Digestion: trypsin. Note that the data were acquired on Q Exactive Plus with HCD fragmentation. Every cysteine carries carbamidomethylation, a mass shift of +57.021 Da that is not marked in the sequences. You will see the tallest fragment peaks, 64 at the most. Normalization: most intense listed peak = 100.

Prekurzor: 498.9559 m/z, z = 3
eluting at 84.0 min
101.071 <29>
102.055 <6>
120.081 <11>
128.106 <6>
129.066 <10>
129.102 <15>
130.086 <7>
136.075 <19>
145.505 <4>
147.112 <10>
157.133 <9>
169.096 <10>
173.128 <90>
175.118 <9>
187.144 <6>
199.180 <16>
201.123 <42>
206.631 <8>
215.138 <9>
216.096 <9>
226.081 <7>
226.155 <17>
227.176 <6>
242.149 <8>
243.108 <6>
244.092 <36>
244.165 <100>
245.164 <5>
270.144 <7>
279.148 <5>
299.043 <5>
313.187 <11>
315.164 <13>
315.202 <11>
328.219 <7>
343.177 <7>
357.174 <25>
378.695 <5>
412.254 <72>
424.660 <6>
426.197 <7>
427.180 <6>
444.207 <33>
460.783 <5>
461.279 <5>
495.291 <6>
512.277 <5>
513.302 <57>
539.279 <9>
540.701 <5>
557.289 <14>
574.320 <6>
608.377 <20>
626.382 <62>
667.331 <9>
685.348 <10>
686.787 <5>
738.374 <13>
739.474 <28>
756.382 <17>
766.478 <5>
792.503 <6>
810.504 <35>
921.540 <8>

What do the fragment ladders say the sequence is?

The neutral mass is 1493.846 Da for the 3+ precursor at m/z 498.9559.

y ladder, starting at 19.018 for water plus a proton, read from the C-terminus:
y1 147.112: +128.094 = K
y2 244.165: +97.053 = P
y3 315.202: +71.037 = A
y4 412.254: +97.052 = P
y5 513.302: +101.048 = T
y6 626.382: +113.080 = L/I
y7 739.474: +113.092 = L/I
y8 810.504: +71.030 = A
Taking the last y ion from MH+ leaves 684.35 = a gap of unknown composition

b-ion ladder, read starting at the N-terminus, from a single proton (1.007):
b2 201.123: +200.116 = a gap consistent with L/I + S, or T + V
b3 315.164: +114.041 = N
b4 444.207: +129.043 = E
b5 557.289: +113.082 = L/I
b6 685.348: +128.059 = Q
b7 756.382: +71.034 = A

So far the sequence reads <200.116>NELQALLTPAPK, with masses in place of the unread parts. I and L are not distinguished.

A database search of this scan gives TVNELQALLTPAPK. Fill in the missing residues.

- TV: calculated 200.116, observed 200.116
Total: 1493.845 Da calculated, 1493.846 Da from the precursor.

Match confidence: 0.99
Ions assigned: immonium Q (101.071) | immonium E (102.055) | y1-H2O (129.102) | y1-NH3 (130.086) | y1 (147.112) | internal PA (169.096) | a2 (173.128) | internal LT-CO (187.144) | internal LL-CO (199.180) | b2 (201.123) | y4++ (206.631) | internal LT (215.138) | internal NE-CO (216.096) | internal NE-H2O (226.081) | y2-H2O (226.155) | internal LL (227.176) | internal LQ (242.149) | internal NE (244.092) | y2 (244.165) | internal TPA (270.144) | internal LQA (313.187) | b3 (315.164) | y3 (315.202) | internal NEL (357.174) | y4 (412.254) | b4-H2O (426.197) | b4-NH3 (427.180) | b4 (444.207) | y9-H2O++ (460.783) | y5-H2O (495.291) | y5 (513.302) | b5-H2O (539.279) | b5 (557.289) | y6-H2O (608.377) | y6 (626.382) | b6-H2O (667.331) | b6 (685.348) | b7-H2O (738.374) | y7 (739.474) | b7 (756.382) | y8-H2O (792.503) | y8 (810.504) | y9-NH3 (921.540)